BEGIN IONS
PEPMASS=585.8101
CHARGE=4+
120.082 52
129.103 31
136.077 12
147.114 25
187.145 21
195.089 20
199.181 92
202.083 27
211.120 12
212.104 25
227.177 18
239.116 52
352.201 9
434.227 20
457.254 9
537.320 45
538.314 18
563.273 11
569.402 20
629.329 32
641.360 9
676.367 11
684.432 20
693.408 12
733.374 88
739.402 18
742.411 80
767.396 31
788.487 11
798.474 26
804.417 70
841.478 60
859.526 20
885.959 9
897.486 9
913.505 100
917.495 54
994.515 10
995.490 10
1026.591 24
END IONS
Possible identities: unassigned

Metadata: Sample: Arabidopsis thaliana. Sample details: strain: Col-0; genotype: wild type; material: seedlings (cotyledons); treatment: lincomycin; time: 6 days after sowing; extract: soluble protein fraction. The protease here was trypsin. The peptides were measured on Q Exactive.